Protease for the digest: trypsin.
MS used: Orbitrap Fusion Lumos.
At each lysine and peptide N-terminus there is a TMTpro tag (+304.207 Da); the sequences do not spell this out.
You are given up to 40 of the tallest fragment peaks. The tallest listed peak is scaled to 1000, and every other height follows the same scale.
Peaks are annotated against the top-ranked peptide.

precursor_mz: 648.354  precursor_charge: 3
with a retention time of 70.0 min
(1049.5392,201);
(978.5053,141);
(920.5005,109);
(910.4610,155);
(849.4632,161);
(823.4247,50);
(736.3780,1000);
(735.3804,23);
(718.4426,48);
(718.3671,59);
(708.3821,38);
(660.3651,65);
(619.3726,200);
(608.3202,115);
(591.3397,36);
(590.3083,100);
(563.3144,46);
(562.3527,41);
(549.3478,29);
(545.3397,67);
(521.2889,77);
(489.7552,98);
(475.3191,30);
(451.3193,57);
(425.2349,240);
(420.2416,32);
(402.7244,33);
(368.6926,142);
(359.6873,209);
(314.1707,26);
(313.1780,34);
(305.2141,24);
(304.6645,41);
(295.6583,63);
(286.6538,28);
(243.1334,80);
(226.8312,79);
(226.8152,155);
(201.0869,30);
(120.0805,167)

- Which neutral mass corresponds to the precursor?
  The m/z less the proton mass (1.00728), all multiplied by 3, is 1942.040 Da.

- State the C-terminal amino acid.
  The residue is arginine (R).

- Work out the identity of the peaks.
  545.3397 [y5] | 660.3651 [y6 +D] | 823.4247 [y7 +Y] | 910.4610 [y8 +S] | 475.3191 [b2 +GL] | 562.3527 [b3 +S] | 619.3726 [b4 +G] | 718.4426 [b5 +V] | 920.5005 [b7 +SD] | 305.2141 [cleaved tag]

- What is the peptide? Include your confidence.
  GLSGVSDISYDTVVAR
How sure: high, 99%